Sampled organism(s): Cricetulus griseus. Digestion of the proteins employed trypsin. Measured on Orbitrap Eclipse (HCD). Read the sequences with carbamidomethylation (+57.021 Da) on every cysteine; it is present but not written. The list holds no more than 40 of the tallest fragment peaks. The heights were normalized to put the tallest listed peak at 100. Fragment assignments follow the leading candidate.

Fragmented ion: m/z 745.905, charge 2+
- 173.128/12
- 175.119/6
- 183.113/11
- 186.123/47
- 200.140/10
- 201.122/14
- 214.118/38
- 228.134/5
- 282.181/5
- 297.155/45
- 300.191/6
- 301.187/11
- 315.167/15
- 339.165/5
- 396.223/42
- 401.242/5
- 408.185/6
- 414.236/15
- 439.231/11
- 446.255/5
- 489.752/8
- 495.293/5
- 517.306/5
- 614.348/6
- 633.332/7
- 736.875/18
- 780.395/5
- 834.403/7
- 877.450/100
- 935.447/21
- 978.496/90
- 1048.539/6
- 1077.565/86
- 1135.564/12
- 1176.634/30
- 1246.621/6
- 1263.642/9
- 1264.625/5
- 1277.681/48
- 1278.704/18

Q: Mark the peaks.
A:
- y1 +R, 175.119
- y5, 633.332
- y6 +F, 780.395
- y7 +P, 877.450
- y7++, 439.231
- y8 +T, 978.496
- y8++, 489.752
- y9 +V, 1077.565
- y10 +V, 1176.634
- y11 +T, 1277.681
- b2 +NV, 214.118
- b3 +T, 315.167
- b4 +V, 414.236
- b6 +VT, 614.348
- b3-H2O, 297.155
- b4-H2O, 396.223
- b5-H2O, 495.293
- a2, 186.123
- internal-VT-CO, 173.128
- internal-VT-H2O, 183.113
- internal-VT, 201.122
- internal-VTV-H2O, 282.181
- internal-VTV, 300.191

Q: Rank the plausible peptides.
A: NVTVVTPFTTQQR
Confidence: fairly high

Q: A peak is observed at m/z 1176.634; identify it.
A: The m/z 1176.634 peak is y10, meaning the last 10 residues (VVTPFTTQQR), charge 1+.